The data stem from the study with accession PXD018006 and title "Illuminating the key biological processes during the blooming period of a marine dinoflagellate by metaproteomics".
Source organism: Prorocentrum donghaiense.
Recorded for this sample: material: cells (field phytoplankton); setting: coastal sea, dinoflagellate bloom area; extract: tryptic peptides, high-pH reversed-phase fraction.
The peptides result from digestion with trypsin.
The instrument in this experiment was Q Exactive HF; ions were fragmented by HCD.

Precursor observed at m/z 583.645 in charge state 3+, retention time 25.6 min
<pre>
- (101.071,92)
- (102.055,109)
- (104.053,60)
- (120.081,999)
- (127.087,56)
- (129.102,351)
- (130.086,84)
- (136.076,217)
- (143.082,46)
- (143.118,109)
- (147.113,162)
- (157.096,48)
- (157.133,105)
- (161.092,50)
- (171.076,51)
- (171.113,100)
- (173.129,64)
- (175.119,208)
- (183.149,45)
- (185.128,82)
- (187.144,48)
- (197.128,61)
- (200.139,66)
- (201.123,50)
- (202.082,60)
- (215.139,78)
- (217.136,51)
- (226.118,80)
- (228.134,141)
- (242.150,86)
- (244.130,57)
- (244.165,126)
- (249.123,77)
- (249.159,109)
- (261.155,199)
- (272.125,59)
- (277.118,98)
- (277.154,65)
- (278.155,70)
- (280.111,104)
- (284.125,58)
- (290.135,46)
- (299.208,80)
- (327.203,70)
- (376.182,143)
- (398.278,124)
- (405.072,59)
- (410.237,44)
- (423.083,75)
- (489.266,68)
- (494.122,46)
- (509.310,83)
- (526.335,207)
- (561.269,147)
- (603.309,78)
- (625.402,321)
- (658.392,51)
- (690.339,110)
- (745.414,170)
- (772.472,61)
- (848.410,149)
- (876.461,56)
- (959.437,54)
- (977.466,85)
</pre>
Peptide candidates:
* KAVVQVFEGTSNIDNK (confidence 0.99)
Mods: none
Monoisotopic mass: 1747.9105 Da
Backbone bonds with an ion: 13 of 15
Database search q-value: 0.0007
Measured neutral mass: 1747.913 Da
Assignments: {"Imm-F": 120.081, "y1-H2O+": 129.102, "b6+": 625.402, "b5+": 526.335, "y2+": 261.155, "y1+": 147.113, "y8+": 848.410, "y3+": 376.182, "int. VQ": 228.134, "b4+": 398.278, "y6+": 690.339, "Imm-E": 102.055, "int. AV-CO": 143.118, "int. AV": 171.113, "int. FE": 277.118, "Imm-Q": 101.071, "y1-NH3+": 130.086, "b5-NH3+": 509.310, "b3+": 299.208, "y5+": 603.309, "int. FE-CO": 249.123, "int. VVQ": 327.203, "y4+": 489.266, "b2+": 200.139, "b7+": 772.472, "int. SN": 202.082, "y2-NH3+": 244.130, "y9-H2O+": 959.437}